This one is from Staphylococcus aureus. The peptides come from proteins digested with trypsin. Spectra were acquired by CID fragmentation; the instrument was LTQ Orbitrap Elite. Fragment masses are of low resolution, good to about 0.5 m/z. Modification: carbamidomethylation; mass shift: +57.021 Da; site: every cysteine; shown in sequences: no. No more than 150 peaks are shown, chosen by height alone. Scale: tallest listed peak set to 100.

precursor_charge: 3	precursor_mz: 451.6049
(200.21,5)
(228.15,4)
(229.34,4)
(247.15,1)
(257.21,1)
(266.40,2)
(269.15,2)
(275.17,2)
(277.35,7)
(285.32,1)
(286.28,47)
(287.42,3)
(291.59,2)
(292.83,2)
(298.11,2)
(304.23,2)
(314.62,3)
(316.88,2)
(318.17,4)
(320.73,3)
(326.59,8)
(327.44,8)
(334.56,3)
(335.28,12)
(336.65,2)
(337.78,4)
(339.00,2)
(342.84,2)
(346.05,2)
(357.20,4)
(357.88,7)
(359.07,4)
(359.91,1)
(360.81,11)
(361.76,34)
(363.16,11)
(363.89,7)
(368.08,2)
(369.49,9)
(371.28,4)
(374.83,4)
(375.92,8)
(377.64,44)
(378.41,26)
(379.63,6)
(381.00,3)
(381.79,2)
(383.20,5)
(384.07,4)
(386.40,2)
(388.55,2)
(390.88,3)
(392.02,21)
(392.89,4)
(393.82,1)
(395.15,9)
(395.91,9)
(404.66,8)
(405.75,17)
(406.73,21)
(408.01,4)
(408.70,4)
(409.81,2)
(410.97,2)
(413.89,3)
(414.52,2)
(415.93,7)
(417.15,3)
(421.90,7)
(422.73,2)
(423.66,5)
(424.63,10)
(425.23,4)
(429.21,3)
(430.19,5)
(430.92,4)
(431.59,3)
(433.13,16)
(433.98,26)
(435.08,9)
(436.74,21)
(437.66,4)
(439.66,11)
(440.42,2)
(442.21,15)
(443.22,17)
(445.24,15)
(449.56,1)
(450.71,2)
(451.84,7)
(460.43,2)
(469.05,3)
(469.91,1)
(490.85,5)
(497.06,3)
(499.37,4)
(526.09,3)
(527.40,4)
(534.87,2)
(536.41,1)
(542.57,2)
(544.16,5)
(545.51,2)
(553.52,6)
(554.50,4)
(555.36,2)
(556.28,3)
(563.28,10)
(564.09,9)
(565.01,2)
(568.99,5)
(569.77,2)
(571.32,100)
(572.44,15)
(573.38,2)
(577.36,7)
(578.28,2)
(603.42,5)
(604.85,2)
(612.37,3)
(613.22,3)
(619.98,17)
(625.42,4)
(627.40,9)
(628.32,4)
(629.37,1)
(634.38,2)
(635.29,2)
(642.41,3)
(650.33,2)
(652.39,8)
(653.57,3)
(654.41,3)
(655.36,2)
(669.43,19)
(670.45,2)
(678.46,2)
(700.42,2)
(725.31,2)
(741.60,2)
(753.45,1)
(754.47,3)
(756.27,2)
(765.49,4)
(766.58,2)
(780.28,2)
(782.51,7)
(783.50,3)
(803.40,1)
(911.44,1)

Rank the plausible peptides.
NLKQQGIPQAKK (99%)

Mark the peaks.
228.15 [b2]; 286.28 [y5 2+]; 335.28 [b6 2+]; 392.02 [b7 2+]; 563.28 [y10 2+]; 571.32 [y5]; 572.44 [y5 iso1]; 612.37 [b5]; 619.98 [y11 2+]; 669.43 [b6]; 670.45 [b6 iso1]; 782.51 [b7]; 783.50 [b7 iso1]

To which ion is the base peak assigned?
The ion observed at m/z 571.32 is y5. It represents the last 5 residues (PQAKK), charge 1+.

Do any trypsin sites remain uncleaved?
2: after K3 and K11.

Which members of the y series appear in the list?
y5, y10 and y11.